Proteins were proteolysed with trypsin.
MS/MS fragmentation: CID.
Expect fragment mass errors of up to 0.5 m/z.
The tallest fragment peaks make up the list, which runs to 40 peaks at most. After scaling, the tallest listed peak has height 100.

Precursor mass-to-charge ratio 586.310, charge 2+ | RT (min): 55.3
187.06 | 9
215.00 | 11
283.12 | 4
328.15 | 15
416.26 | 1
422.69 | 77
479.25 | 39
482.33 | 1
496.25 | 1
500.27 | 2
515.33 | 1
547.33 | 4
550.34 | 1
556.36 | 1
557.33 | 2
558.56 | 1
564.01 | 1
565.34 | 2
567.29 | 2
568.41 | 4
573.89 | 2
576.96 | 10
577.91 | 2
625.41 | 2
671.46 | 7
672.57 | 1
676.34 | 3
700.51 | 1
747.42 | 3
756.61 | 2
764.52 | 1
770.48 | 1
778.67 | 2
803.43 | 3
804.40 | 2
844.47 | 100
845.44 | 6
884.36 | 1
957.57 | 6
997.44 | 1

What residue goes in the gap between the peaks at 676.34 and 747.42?
Spacing 71.08 -> alanine (A), residue mass 71.04.

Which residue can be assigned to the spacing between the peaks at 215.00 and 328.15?
Spacing 113.15 -> leucine or isoleucine (L/I), residue mass 113.08.

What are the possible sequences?
DVLPAEMQLR
Confidence: 99%

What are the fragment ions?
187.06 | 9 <a2>
215.00 | 11 <b2>
283.12 | 4 <n/a>
328.15 | 15 <b3>
416.26 | 1 <y3>
422.69 | 77 <y7^2+>
479.25 | 39 <y8^2+>
482.33 | 1 <n/a>
496.25 | 1 <n/a>
500.27 | 2 <n/a>
515.33 | 1 <n/a>
547.33 | 4 <y4>
550.34 | 1 <n/a>
556.36 | 1 <n/a>
557.33 | 2 <n/a>
558.56 | 1 <n/a>
564.01 | 1 <n/a>
565.34 | 2 <n/a>
567.29 | 2 <n/a>
568.41 | 4 <n/a>
573.89 | 2 <n/a>
576.96 | 10 <prec-H2O^2+>
577.91 | 2 <n/a>
625.41 | 2 <b6>
671.46 | 7 <n/a>
672.57 | 1 <n/a>
676.34 | 3 <y5>
700.51 | 1 <n/a>
747.42 | 3 <y6>
756.61 | 2 <n/a>
764.52 | 1 <n/a>
770.48 | 1 <n/a>
778.67 | 2 <n/a>
803.43 | 3 <n/a>
804.40 | 2 <n/a>
844.47 | 100 <y7>
845.44 | 6 <y7 isotope>
884.36 | 1 <n/a>
957.57 | 6 <y8>
997.44 | 1 <n/a>

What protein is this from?
Histidine--tRNA ligase (SAMN02745229_01537, A0A1M5YJ77, Butyrivibrio fibrisolvens), residues 13 to 22.

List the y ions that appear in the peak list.
y3, y4, y5, y6, y7 and y8.

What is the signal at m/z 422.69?
The ion y7^2+ accounts for m/z 422.69: the last 7 residues (PAEMQLR), charge 2+.